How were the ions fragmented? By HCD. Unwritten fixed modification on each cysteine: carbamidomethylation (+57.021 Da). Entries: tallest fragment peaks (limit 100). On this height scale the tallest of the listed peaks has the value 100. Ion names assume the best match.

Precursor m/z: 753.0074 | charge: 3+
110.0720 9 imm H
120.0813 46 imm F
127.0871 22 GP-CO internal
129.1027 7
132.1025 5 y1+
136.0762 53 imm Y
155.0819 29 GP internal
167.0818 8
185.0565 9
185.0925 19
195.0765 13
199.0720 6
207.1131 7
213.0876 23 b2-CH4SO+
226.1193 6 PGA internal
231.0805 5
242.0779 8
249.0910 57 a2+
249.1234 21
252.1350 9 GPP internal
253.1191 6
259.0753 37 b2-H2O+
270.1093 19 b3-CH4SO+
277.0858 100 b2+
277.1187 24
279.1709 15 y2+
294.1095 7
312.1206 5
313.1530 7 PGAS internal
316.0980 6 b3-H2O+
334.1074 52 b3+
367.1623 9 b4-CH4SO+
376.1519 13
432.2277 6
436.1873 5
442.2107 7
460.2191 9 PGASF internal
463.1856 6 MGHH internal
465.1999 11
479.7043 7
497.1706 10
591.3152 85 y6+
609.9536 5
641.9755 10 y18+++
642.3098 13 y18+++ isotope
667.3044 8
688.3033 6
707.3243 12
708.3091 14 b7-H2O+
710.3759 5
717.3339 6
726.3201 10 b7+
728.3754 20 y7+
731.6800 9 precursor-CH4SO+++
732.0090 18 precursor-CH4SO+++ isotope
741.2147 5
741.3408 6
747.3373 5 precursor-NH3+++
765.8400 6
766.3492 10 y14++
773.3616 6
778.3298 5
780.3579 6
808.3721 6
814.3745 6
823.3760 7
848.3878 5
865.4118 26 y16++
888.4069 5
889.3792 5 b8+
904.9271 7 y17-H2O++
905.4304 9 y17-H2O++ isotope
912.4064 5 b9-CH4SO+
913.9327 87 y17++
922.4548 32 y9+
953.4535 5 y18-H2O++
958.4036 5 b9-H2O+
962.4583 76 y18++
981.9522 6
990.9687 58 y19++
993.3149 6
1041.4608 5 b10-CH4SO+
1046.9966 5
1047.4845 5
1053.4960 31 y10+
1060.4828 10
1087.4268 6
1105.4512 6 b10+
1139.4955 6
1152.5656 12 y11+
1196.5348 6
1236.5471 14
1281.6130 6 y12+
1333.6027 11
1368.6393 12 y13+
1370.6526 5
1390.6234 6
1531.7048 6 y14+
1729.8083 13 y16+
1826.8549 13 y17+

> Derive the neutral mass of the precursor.
2256.000 Da, obtained as 3 × (m/z − 1.00728).

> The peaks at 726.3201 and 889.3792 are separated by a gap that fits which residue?
Measured gap 163.0591 versus residue mass 163.0633: a match to tyrosine (Y).

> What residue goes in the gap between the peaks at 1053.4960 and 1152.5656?
With a residue mass of 99.0684, valine (V) matches the gap of 99.0696.

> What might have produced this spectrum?
M(+15.99)EGPPPTYSEVMGHHPGASFL (prob. 99%)